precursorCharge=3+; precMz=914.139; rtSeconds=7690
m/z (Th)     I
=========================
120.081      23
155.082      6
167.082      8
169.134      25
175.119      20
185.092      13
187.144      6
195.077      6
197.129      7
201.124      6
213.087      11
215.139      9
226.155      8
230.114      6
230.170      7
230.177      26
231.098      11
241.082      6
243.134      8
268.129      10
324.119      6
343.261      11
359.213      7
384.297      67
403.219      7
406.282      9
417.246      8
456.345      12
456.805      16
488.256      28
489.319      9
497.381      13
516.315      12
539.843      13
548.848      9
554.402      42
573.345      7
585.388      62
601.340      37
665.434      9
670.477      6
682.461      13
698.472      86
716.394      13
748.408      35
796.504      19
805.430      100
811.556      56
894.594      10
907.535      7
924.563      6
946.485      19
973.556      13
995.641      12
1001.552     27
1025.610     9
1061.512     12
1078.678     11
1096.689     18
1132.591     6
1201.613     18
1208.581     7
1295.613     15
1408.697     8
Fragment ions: y1+ at 175.119, y3+ at 417.246, y4+ at 516.315, y6+ at 716.394, y8+ at 946.485, y9+ at 1061.512, y10+ at 1208.581, y11+ at 1295.613, y12+ at 1408.697, b1+ at 359.213, b2+ at 488.256, b3+ at 601.340, b4+ at 748.408, b5+ at 805.430, b7+ at 1001.552, b8+ at 1132.591, b9-H2O+ at 1201.613, a3+ at 573.345, a7+ at 973.556, immonium F at 120.081, whole tag at 230.170
Call: (tmt)-EEIFGPVMSILSFDTEAEVLER (confidence 0.99)
PTMs: a TMT 6/10/11-plex tag on the N-terminus
Formula: C120[13C]4H195N26[15N]O40S
Bonds covered: 16 of 21
Protein: 4-trimethylaminobutyraldehyde dehydrogenase (ALDH9A1, P49189)
Stretches of unproven order: P6-V7, S9-I10, T15-E16, A17-E18, L20-E21

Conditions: Sample species: Homo sapiens. The sample: run type: fraction series; material: cells; fraction: 5. Digestion was done with trypsin. Run on Q Exactive HF, fragmented with HCD.